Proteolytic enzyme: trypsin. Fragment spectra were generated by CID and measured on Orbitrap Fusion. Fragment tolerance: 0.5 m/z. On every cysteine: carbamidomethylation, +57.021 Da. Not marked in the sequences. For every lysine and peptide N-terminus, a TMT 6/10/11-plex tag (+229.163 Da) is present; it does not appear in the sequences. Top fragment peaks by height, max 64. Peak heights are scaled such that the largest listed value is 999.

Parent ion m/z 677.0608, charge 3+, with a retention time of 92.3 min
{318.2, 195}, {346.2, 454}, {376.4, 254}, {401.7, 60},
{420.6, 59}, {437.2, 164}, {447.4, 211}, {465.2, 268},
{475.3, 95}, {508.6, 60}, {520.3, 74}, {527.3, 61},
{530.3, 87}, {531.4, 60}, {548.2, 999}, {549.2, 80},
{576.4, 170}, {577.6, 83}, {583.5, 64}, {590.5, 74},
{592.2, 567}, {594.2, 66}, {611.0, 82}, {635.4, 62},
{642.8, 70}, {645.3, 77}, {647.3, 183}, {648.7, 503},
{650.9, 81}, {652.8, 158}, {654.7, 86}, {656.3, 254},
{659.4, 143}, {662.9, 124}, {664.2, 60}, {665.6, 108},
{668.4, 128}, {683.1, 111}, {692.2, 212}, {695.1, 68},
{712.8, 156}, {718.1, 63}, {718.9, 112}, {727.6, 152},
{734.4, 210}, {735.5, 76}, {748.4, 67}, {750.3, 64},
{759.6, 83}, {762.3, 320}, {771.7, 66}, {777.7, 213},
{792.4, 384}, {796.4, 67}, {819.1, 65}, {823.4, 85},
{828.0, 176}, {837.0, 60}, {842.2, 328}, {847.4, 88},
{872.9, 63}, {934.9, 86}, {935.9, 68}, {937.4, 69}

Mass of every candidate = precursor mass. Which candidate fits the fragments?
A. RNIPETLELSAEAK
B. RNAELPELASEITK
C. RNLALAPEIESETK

Selected: A, RNIPETLELSAEAK.

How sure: near certain
Peak assignments:
y1 376.4
y2 447.4
b7²⁺ 527.3
y3 576.4
y3 13C 577.6
b8²⁺ 592.2
y4 647.3
b9²⁺ 648.7
b10-H2O²⁺ 683.1
b10²⁺ 692.2
b11²⁺ 727.6
y5 734.4
y5 13C 735.5
b12²⁺ 792.4
y6 847.4